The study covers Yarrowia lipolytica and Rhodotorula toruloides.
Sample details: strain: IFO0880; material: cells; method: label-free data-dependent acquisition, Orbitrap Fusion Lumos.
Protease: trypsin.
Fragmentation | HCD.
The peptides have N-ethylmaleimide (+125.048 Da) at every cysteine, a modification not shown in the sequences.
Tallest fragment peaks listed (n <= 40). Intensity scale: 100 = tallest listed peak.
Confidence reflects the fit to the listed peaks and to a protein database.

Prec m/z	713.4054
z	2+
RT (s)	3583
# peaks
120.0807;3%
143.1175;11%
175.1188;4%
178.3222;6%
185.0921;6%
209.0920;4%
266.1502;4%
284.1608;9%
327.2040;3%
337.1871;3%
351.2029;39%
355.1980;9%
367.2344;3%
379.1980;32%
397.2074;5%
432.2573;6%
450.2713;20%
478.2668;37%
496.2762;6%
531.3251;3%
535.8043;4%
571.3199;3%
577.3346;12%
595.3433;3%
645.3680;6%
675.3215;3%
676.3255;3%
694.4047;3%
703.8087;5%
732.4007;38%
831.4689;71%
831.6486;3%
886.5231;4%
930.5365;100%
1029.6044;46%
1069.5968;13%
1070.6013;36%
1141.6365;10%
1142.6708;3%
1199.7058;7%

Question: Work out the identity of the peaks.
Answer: 175.1188: y1, 432.2573: y4, 531.3251: y5, 645.3680: y6, 732.4007: y7, 831.4689: y8, 930.5365: y9, 1029.6044: y10, 1199.7058: y12, 397.2074: b4, 496.2762: b5, 595.3433: b6, 209.0920: b2-H2O, 379.1980: b4-H2O, 478.2668: b5-H2O, 577.3346: b6-H2O, 367.2344: internal PGLV

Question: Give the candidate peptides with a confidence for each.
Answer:
1. EPGLVVVSNVGTVR (confident)

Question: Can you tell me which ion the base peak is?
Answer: For m/z 930.5365, the assignment is y9: the last 9 residues (VVSNVGTVR), charge 1+.

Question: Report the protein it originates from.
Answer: Methyltransferase type 11 (AAT19DRAFT_15273, A0A2T0A711, Rhodotorula toruloides), residues 204 to 217 (shared; other genes: 3).

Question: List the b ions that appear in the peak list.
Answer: b4, b5 and b6.

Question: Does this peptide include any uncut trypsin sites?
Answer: Missed sites: 0.